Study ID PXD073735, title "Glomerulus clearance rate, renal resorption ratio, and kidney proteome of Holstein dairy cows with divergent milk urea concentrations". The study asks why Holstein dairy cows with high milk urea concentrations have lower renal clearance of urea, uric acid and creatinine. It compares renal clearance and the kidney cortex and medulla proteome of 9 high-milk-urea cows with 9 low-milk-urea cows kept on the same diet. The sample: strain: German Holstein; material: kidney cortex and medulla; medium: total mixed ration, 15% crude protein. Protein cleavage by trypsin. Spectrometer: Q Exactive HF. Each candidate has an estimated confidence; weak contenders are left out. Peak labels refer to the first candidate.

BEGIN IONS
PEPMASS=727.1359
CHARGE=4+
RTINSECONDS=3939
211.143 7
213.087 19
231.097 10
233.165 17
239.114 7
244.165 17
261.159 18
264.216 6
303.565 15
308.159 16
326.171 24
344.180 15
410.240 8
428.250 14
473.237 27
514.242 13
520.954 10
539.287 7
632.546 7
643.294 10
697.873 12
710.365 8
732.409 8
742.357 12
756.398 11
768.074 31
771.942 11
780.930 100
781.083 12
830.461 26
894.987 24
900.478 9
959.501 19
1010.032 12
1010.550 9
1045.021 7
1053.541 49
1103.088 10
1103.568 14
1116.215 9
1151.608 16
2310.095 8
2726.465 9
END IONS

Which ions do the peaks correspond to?
y2	244.17
y4	428.25
y13^2	732.41
y14^2	780.93
y14^3	520.95
y15^2	830.46
y16^2	894.99
y17^2	959.50
y18^2	1010.03
y19^2	1053.54
y20^2	1103.09
y21^2	1151.61
y21^3	768.07
b2	231.10
b3	344.18
y4-H2O	410.24
y19-NH3^2	1045.02
b2-H2O	213.09
b3-H2O	326.17
b4-H2O	473.24
int(LP)	211.14
int(LF-CO)	233.17
int(LF)	261.16
int(PVSTEE)	643.29

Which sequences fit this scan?
ETLFLPVSTEEVPPRPPSFPEKPSPK
Conf.: very strong
Next best: none found